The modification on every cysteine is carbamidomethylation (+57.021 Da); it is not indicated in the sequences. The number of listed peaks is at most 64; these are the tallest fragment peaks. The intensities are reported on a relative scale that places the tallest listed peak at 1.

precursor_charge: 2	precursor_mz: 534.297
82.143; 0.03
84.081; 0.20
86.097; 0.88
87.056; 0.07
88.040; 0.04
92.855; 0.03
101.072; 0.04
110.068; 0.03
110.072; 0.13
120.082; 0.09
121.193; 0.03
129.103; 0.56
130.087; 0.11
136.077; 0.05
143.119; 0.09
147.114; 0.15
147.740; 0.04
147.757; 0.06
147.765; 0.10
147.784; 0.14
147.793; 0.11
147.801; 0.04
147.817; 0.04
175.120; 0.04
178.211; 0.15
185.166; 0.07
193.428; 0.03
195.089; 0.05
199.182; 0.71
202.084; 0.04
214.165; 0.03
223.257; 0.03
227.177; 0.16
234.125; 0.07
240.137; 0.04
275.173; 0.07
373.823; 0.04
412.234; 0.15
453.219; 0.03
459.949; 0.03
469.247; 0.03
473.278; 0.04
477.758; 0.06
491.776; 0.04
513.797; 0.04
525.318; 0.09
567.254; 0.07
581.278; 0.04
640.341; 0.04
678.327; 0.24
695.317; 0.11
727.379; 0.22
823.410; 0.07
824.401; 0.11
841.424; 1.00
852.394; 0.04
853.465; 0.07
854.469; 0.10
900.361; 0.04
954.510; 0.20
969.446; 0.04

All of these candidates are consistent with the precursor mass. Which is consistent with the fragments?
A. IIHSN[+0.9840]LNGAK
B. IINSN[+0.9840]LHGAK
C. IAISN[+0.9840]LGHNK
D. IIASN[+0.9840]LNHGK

B, sequence IINSN[+0.9840]LHGAK. Ion types: b and y; matched: 6 for A, 10 for B, 3 for C and 6 for D.

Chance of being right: 0.99
Peak identities: 147.114: y1, 275.173: y3, 412.234: y4, 525.318: y5, 640.341: y6, 727.379: y7, 841.424: y8, 954.510: y9, 477.758: y9^2+, 227.177: b2, 129.103: y1-18, 130.087: y1-17, 823.410: y8-18, 824.401: y8-17, 469.247: y9-17^2+, 199.182: a2, 195.089: int HG, 202.084: int NS, 453.219: int SN[+0.9840]LH, 84.081: imm(K-17), 86.097: imm(L/I), 87.056: imm(N), 110.072: imm(H)